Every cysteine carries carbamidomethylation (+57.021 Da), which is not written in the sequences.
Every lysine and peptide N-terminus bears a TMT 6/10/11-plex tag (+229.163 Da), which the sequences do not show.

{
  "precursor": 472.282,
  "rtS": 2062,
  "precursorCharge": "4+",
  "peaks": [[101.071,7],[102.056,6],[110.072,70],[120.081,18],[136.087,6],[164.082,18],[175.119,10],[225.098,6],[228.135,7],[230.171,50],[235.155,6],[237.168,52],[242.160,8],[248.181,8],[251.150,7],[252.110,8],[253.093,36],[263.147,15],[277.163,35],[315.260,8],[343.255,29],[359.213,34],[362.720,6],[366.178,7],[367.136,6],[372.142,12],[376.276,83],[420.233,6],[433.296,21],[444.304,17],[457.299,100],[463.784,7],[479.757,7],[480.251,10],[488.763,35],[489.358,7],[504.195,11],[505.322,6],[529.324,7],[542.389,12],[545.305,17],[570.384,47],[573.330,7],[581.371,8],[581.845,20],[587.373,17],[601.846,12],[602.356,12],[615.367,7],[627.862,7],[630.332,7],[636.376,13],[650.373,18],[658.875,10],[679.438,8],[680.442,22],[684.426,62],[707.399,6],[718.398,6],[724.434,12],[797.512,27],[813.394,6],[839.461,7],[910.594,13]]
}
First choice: INLNLIHDHNPK
Assignment confidence: 0.99
Other possibilities: none found
Molecular formula: C79[13C]8H142N22[15N]2O22 | Monoisotopic mass: 1885.0940 Da | Bonds covered: 11 of 11 | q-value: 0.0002
Annotated peaks:
110.072  imm H
225.098  internal HD-CO
228.135  internal NL
230.171  intact tag
237.168  y2^2
251.150  internal IH
252.110  internal HN
253.093  internal HD
315.260  a1
343.255  b1
362.720  y4^2
366.178  internal IHD
367.136  internal DHN
376.276  y1
420.233  y5^2
457.299  b2
479.757  y6-H2O^2
480.251  y6-NH3^2
488.763  y6^2
504.195  internal HDHN
542.389  a3
545.305  y7^2
570.384  b3
573.330  b8-NH3^2
581.845  b8^2
587.373  y3
601.846  y8^2
650.373  b9^2
658.875  y9^2
684.426  b4
707.399  b10^2
724.434  y4
797.512  b5
839.461  y5
910.594  b6

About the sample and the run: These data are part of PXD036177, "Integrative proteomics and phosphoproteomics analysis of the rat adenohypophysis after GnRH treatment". The sample was obtained from Rattus norvegicus. The sample: material: adenohypophysis; multiplexed conditions: negative control and GnRH (gonadorelin) treated. Peptides were produced with trypsin as the protease. The spectra come from Q Exactive HF, and fragmentation was by HCD.